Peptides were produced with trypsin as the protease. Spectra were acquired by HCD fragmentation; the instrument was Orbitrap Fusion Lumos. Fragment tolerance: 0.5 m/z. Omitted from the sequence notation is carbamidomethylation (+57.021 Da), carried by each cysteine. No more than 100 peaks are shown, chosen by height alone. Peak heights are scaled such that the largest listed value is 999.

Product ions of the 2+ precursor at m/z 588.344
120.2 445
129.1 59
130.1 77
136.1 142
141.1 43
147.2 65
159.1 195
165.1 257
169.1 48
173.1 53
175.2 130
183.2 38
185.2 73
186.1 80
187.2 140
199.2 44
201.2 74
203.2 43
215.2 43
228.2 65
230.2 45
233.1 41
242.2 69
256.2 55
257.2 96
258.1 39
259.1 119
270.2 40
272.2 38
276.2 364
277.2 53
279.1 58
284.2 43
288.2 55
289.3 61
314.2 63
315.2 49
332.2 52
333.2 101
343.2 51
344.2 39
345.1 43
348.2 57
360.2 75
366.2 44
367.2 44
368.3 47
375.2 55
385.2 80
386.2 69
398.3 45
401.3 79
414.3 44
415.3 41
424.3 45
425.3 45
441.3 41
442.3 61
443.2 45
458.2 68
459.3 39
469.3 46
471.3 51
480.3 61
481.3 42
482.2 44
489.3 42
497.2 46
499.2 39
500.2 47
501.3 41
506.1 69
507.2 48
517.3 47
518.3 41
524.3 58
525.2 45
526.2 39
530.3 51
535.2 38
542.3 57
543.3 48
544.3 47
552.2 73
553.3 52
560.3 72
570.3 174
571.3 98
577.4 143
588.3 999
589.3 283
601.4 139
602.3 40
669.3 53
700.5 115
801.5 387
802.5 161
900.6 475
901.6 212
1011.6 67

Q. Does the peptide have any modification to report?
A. None to report.

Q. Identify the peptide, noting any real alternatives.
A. FQVTVAELIR
Estimated confidence: confident, 99%

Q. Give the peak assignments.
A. 175.2: y1, 288.2: y2, 530.3: y4, 601.4: y5, 700.5: y6, 801.5: y7, 900.6: y8, 276.2: b2, 375.2: b3, 1011.6: y9-17, 259.1: b2-17, 458.2: b4-18, 602.3: y5 iso1, 802.5: y7 iso1, 901.6: y8 iso1

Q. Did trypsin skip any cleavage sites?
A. No site was missed.

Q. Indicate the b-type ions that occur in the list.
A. b2 and b3.